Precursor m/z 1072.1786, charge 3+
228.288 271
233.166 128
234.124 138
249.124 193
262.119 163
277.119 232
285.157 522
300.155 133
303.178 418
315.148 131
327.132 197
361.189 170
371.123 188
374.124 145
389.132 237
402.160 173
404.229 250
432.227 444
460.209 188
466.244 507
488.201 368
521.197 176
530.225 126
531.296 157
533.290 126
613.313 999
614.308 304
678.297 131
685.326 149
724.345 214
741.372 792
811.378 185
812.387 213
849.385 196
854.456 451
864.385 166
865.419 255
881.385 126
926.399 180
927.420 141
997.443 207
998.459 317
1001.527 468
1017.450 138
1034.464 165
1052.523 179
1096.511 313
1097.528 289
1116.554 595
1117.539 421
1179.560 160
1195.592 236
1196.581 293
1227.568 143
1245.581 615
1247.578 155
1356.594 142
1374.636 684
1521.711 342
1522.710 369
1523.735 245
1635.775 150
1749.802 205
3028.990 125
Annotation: y2 +QR at 303.178, y3 +Y at 466.244, y4 +F at 613.313, y5 +Q at 741.372, y6 +L at 854.456, y7 +F at 1001.527, y8 +D at 1116.554, y9 +E at 1245.581, y10 +E at 1374.636, y11 +F at 1521.711, y13 +DL at 1749.802, y24²⁺ at 1522.710, b3 +AVN at 285.157, b4 +F at 432.227, b5 +V at 531.296, b8 +GNY at 865.419, b10 +WQ at 1179.560, y5-NH3 at 724.345, y9-H2O at 1227.568, b7-NH3 at 685.326, b9-NH3 at 1034.464, a4 at 404.229, internal-NF-CO at 234.124, internal-FE-CO at 249.124, internal-NF at 262.119, internal-FE at 277.119, internal-ADL at 300.155, internal-WQ at 315.148, internal-VNF at 361.189, internal-EED at 374.124
Ranked matches:
1. AVNFVGNYWQTNADLFEEDFLQFYQR | 90%
Elemental formula: C150H204N36O44
Precursor error: +9.6 ppm
Intensity explained: 59%
Cleavages seen: 17 of 25
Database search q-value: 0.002
Neutral mass: 3213.514 Da
Residues the ladder does not order: A1-V2, G6-Y8, W9-Q10, T11-A13, D14-L15, Q25-R26

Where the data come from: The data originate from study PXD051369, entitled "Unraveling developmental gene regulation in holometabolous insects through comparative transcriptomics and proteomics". The sample was obtained from Bombyx mori. Experimental condition: material: whole animal; time: pupa, day 3 post-pupation; stage: pupa. The proteins had been digested by trypsin. MS/MS on Orbitrap Exploris 480, fragmentation by HCD.